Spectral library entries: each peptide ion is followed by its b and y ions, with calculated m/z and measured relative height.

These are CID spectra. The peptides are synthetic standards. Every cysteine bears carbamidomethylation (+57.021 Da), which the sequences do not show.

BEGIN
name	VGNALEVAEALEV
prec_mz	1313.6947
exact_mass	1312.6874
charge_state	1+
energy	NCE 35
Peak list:
431.250 | 1% = y_4 / 584.304 | 2% = b_6 / 631.330 | 1% = y_6 / 683.372 | 2% = b_7 / 730.398 | 1% = y_7 /
754.409 | 4% = b_8 / 859.441 | 1% = y_8 / 883.452 | 14% = b_9 / 954.489 | 49% = b_10 / 972.525 | 1% = y_9 /
1043.562 | 1% = y_10 / 1067.573 | 77% = b_11 / 1196.616 | 100% = b_12 / 1214.626 | 1% = y_12
END

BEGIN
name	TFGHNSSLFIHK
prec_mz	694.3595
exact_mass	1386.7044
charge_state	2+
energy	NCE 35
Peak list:
249.123 | 8% = b_2 / 284.172 | 16% = y_2 / 306.145 | 1% = b_3 / 366.159 | 1% = b_7++ / 397.256 | 11% = y_3 /
416.240 | 3% = y_7++ / 443.204 | 17% = b_4 / 473.261 | 1% = y_8++ / 496.235 | 1% = b_9++ / 541.791 | 39% = y_9++ /
544.324 | 24% = y_4 / 552.777 | 26% = b_10++ / 557.247 | 19% = b_5 / 570.301 | 100% = y_10++ / 621.307 | 57% = b_11++ /
643.836 | 31% = y_11++ / 644.279 | 31% = b_6 / 657.408 | 8% = y_5 / 731.311 | 4% = b_7 / 744.440 | 15% = y_6 /
831.472 | 40% = y_7 / 844.395 | 15% = b_8 / 945.515 | 69% = y_8 / 991.463 | 30% = b_9 / 1082.574 | 6% = y_9 /
1104.547 | 81% = b_10 / 1139.596 | 21% = y_10 / 1241.606 | 13% = b_11 / 1286.664 | 1% = y_11
END

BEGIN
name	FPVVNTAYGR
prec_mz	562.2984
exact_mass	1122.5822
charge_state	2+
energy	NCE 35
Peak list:
175.119 | 1% = y_1 / 232.140 | 4% = y_2 / 245.128 | 16% = b_2 / 284.148 | 1% = y_5++ / 341.169 | 1% = y_6++ /
344.197 | 17% = b_3 / 390.704 | 1% = y_7++ / 395.204 | 11% = y_3 / 440.238 | 2% = y_8++ / 443.265 | 13% = b_4 /
466.241 | 15% = y_4 / 488.764 | 100% = y_9++ / 557.308 | 1% = b_5 / 567.289 | 10% = y_5 / 658.356 | 2% = b_6 /
681.331 | 75% = y_6 / 729.393 | 2% = b_7 / 780.400 | 78% = y_7 / 879.468 | 53% = y_8 / 892.456 | 1% = b_8 /
949.478 | 1% = b_9 / 976.521 | 5% = y_9
END

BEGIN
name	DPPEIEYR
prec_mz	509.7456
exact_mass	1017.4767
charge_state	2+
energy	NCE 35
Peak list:
175.119 | 3% = y_1 / 213.087 | 18% = b_2 / 310.140 | 5% = b_3 / 338.182 | 13% = y_2 / 355.179 | 1% = y_5++ /
403.706 | 68% = y_6++ / 439.182 | 7% = b_4 / 452.232 | 22% = y_7++ / 467.225 | 10% = y_3 / 552.266 | 6% = b_5 /
580.309 | 11% = y_4 / 681.309 | 9% = b_6 / 709.352 | 9% = y_5 / 806.404 | 100% = y_6 / 844.372 | 4% = b_7 /
903.457 | 1% = y_7
END

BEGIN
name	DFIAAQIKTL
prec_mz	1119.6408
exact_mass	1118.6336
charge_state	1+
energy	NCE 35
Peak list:
361.245 | 1% = y_3 / 376.187 | 4% = b_3 / 447.224 | 6% = b_4 / 474.329 | 2% = y_4 / 518.261 | 11% = b_5 /
602.387 | 2% = y_5 / 646.320 | 19% = b_6 / 673.424 | 18% = y_6 / 744.461 | 3% = y_7 / 759.404 | 32% = b_7 /
857.545 | 10% = y_8 / 887.499 | 53% = b_8 / 988.546 | 100% = b_9 / 1004.614 | 8% = y_9
END

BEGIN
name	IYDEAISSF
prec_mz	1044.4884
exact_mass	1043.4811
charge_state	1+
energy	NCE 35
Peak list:
340.150 | 1% = y_3 / 392.182 | 11% = b_3 / 453.234 | 2% = y_4 / 521.224 | 4% = b_4 / 524.271 | 6% = y_5 /
592.261 | 63% = b_5 / 653.314 | 4% = y_6 / 705.345 | 100% = b_6 / 768.341 | 4% = y_7 / 792.377 | 28% = b_7 /
879.409 | 51% = b_8 / 931.404 | 1% = y_8
END